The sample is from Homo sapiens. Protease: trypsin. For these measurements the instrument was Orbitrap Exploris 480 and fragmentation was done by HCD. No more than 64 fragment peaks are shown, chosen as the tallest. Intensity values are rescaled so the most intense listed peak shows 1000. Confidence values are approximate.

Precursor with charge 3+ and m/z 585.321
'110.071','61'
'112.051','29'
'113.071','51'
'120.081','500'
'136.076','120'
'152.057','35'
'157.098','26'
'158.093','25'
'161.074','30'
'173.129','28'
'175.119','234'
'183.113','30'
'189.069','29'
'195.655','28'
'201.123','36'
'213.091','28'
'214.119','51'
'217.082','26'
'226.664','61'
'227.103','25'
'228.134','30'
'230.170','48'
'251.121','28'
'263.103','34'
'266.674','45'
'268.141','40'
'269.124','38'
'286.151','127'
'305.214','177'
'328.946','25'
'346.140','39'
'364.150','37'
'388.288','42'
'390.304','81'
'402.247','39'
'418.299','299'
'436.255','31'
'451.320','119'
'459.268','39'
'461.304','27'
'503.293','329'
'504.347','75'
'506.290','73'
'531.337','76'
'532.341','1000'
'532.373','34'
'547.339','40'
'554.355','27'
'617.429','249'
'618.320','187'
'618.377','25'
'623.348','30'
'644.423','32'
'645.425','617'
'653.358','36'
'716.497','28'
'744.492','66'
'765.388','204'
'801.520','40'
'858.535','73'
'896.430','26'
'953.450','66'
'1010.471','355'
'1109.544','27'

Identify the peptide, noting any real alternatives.
[+304.2071]-LNLVGGMFDTVQR [0.99]

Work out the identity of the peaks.
120.081 imm(F) | 157.098 int VG | 158.093 y1-NH3 | 161.074 int GM-CO | 173.129 int TV-CO | 175.119 y1 | 183.113 int TV-H2O | 189.069 int GM | 201.123 int TV | 214.119 int VGG | 217.082 int DT | 228.134 int NL | 263.103 int FD | 286.151 y2-NH3 | 305.214 intact tag | 346.140 int FDT-H2O | 364.150 int FDT | 390.304 a1 | 402.247 y3 | 418.299 b1 | 503.293 y4 | 504.347 a2 | 532.341 b2 | 617.429 a3 | 618.320 y5 | 645.425 b3 | 716.497 a4 | 744.492 b4 | 765.388 y6 | 801.520 b5 | 858.535 b6 | 896.430 y7 | 953.450 y8 | 1010.471 y9 | 1109.544 y10

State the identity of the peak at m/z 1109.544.
The signal at m/z 1109.544 is annotated y10: the last 10 residues (VGGMFDTVQR), charge 1+.

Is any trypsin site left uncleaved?
Zero missed sites.

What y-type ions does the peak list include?
y1, y3, y4, y5, y6, y7, y8, y9 and y10.

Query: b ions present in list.
b1, b2, b3, b4, b5 and b6.